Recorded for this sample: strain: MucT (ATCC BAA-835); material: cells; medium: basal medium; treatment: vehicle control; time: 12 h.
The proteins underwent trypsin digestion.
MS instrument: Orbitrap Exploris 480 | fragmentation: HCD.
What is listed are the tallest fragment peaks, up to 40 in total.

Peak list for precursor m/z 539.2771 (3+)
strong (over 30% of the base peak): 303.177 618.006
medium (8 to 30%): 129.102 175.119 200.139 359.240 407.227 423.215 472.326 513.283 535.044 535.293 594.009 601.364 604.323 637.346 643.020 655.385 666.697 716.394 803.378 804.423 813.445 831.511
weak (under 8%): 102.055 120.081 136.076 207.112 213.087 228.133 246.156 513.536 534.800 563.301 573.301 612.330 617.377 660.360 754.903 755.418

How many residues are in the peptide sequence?
14 amino acid residues.

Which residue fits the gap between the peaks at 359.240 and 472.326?
Delta = 113.086; match: leucine or isoleucine (L/I) (residue mass 113.084).

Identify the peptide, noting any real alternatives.
KTVETEDPDEIIAR
Chance of being right: 99%
Lower-ranked matches: nothing close

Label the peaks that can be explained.
803.378	b7
359.240	y3
601.364	y5
716.394	y6
407.227	y7^2
175.119	y1
813.445	y7
472.326	y4
102.055	Imm-E
246.156	y2

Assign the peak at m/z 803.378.
The m/z 803.378 peak is b7, meaning the first 7 residues (KTVETED), charge 1+.